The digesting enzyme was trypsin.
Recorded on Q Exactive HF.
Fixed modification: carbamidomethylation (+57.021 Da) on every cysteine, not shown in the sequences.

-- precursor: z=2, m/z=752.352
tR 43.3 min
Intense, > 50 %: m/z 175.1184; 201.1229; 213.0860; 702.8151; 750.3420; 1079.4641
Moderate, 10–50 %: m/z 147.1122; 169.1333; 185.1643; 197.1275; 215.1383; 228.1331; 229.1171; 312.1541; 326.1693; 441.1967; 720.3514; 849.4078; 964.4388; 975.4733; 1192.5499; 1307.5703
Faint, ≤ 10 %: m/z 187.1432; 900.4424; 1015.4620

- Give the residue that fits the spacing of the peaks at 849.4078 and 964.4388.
  Gap: 115.0310 | Match: aspartate (D) | Residue mass: 115.0269

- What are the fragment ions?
  m/z 175.12: y1
m/z 750.34: y6
m/z 849.41: y7
m/z 964.44: y8
m/z 1079.46: y9
m/z 1192.55: y10
m/z 1307.57: y11
m/z 702.82: y12^2
m/z 197.13: b2
m/z 312.15: b3
m/z 900.44: y8-CH4SO
m/z 1015.46: y9-CH4SO
m/z 169.13: a2
m/z 720.35: prec-CH4SO^2
m/z 201.12: DI-CO internal
m/z 213.09: PD internal
m/z 229.12: DI internal
m/z 326.17: PDI internal
m/z 441.20: PDIN(+0.98) internal

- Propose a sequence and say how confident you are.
  VPDIN(+0.98)DVALM(+15.99)EDR
Reliability: almost certain, 99%

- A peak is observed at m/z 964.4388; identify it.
  The signal at m/z 964.4388 corresponds to y8, namely the last 8 residues (DVALMEDR), charge 1+.